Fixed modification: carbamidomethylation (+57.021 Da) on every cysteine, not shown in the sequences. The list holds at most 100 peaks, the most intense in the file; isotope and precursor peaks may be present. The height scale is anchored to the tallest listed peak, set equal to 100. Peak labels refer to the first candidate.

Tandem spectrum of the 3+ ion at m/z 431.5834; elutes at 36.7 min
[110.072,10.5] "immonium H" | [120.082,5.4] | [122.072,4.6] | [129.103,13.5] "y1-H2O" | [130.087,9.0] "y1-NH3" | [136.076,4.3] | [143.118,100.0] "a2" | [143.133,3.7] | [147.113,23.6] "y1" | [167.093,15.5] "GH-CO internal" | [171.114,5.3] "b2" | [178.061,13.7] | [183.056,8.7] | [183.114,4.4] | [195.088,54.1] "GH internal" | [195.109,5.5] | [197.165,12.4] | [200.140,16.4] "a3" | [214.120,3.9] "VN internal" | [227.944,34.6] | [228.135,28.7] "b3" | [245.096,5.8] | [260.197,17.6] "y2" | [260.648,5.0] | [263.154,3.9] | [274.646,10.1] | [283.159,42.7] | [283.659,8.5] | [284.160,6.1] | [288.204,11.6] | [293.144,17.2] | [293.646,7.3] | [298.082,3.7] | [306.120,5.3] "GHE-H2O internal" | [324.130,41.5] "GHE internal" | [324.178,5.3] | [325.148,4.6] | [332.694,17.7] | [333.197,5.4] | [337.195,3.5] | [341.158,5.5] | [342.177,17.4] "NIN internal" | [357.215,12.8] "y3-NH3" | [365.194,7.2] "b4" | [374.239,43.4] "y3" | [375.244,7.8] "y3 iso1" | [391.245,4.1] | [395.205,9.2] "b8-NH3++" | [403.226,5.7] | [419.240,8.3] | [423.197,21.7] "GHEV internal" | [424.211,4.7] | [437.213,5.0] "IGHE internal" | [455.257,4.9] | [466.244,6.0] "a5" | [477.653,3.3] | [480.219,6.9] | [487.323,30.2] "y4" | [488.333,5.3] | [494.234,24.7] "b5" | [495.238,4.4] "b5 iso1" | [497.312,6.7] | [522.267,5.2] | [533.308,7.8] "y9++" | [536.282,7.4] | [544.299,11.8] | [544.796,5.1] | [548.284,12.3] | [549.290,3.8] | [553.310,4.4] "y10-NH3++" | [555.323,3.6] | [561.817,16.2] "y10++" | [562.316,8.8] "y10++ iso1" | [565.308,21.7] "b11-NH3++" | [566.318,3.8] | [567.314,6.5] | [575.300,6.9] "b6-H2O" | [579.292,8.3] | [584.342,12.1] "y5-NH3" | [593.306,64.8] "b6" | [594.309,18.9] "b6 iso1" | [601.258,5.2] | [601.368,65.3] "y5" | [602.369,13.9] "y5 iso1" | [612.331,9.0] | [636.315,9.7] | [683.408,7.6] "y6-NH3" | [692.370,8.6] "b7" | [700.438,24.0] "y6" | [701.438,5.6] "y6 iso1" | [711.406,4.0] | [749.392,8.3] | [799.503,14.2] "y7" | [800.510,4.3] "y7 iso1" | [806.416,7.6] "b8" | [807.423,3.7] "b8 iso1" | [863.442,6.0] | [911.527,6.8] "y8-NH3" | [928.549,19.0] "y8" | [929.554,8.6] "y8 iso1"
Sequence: GIGHEVVNINLK (confidence 0.99)
Modifications: none
Elemental formula: C57H97N17O17
Precursor mass error: +2.7 ppm
Explained intensity: 68%
Backbone bonds with an ion: 10 of 11
From protein: Glutathione S-transferase omega (Gsto1, G5C8J3)
Location: 43-54
Organism: Heterocephalus glaber

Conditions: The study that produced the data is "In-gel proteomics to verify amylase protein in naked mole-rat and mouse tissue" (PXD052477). Organisms in this study: Mus musculus and Heterocephalus glaber. Sample details: extract: in-gel tryptic digest. The enzyme used for digestion was trypsin. MS/MS on Orbitrap Exploris 480, fragmentation by HCD.